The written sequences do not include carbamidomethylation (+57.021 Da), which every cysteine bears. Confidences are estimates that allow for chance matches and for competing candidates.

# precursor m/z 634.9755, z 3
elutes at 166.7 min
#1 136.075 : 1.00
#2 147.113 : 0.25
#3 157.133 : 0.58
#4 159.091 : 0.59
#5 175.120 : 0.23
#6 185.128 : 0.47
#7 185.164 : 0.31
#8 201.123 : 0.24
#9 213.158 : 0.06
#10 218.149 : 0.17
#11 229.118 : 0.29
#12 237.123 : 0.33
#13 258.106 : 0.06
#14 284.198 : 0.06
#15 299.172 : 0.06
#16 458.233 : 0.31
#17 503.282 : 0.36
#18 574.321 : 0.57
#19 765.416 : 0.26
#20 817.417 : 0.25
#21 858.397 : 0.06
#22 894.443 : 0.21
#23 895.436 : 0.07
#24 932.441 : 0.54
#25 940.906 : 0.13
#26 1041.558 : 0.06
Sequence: NGNDLDKTIDGWAGEVAK (90%)
Mods: none | Formula: C81H127N23O30 | Precursor error: -3.8 ppm | Explained intensity: 45% | Bonds covered: 7 of 17 | Measured neutral mass: 1901.905 Da
Identified fragments: 147.113 [y1], 159.091 [W immonium], 201.123 [y2-NH3], 218.149 [y2], 229.118 [internal-DL], 258.106 [internal-AGE], 503.282 [y5], 574.321 [y6], 817.417 [y8], 858.397 [b8], 932.441 [y9]

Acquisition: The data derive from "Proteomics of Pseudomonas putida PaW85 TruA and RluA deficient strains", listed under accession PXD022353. Taxon: Pseudomonas putida KT2440. Experimental condition: strain: PaW85 (KT2440 isogenic); material: whole cells; genotype: truA deletion; medium: M9 glucose + casamino acids; time: mid-log phase. Peptides were generated by digestion with trypsin. For these measurements the instrument was LTQ Orbitrap XL.